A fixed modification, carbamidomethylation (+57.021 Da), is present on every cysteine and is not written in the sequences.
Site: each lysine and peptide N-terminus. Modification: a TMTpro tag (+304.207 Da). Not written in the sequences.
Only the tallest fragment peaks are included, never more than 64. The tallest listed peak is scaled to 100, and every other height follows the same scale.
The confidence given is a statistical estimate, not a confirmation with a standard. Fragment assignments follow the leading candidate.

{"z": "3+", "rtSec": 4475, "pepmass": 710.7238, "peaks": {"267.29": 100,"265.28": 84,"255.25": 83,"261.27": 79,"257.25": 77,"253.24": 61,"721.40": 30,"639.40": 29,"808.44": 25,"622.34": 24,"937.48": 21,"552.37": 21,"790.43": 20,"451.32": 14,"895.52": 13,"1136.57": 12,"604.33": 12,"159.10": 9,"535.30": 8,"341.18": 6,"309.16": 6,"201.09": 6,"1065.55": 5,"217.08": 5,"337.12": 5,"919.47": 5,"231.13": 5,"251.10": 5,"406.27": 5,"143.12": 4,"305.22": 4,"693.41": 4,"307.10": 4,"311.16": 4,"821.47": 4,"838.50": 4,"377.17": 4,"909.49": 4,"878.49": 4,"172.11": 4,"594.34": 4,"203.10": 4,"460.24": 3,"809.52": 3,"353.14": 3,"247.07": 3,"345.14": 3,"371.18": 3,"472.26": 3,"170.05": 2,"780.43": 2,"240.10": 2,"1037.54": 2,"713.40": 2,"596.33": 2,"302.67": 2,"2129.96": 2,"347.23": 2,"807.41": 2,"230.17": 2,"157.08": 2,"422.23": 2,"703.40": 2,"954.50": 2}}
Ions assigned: 451.32 [y1] | 552.37 [y2] | 639.40 [y3] | 838.50 [y5] | 895.52 [y6] | 406.27 [b1] | 535.30 [b2] | 622.34 [b3] | 721.40 [b4] | 808.44 [b5] | 937.48 [b6] | 1065.55 [b7] | 1136.57 [b8] | 693.41 [y4-NH3] | 821.47 [y5-NH3] | 878.49 [y6-NH3] | 604.33 [b3-H2O] | 703.40 [b4-H2O] | 790.43 [b5-H2O] | 919.47 [b6-H2O] | 594.34 [a3] | 909.49 [a6] | 1037.54 [a7] | 345.14 [internal SEQ]
Best match: TESVSEQAVGQASTK
ID confidence: 99%
Formula: C77[13C]14H154N20[15N]4O33
Precursor error: +1.6 ppm
Matched intensity: 31%

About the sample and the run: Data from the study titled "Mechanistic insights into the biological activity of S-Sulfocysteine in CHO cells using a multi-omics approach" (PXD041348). The material is from Cricetulus griseus. The sample: run type: fraction series; strain: CHO-K1 GS; material: cells; extract: tryptic peptides, high pH reversed-phase fraction; fraction: fraction 2. Proteolysis was carried out with trypsin. The instrument used was timsTOF Pro.